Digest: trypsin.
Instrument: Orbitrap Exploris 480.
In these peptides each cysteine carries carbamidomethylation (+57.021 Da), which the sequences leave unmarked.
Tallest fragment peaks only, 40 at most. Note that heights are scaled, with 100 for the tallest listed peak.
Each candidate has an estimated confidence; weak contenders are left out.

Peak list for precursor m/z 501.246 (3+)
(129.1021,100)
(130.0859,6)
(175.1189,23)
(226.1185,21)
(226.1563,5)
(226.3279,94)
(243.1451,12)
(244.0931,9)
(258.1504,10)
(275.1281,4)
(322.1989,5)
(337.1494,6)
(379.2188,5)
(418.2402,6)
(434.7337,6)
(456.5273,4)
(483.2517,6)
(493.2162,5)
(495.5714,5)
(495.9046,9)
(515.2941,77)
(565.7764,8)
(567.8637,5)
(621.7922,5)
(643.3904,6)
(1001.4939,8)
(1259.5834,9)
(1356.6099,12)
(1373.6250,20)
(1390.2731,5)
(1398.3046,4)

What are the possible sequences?
KNEEDENKPKDR (high, 99%)

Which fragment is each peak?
{"y1": 175.1189, "y3": 418.2402, "y4": 515.2941, "y4^2": 258.1504, "y5": 643.3904, "y5^2": 322.1989, "y6^2": 379.2188, "y8": 1001.4939, "y9^2": 565.7764, "y10": 1259.5834, "y11": 1373.6250, "b2": 243.1451, "y7-H2O^2": 434.7337, "y11-NH3": 1356.6099, "b2-NH3": 226.1185, "precursor-NH3^3": 495.5714, "int KP": 226.1563, "int NE": 244.0931, "precursor-NH3^3+i": 495.9046}

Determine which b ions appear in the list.
b2.

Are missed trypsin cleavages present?
2, located after K1 and K10.

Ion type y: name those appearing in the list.
y1, y3, y4, y5, y6, y8, y9, y10 and y11.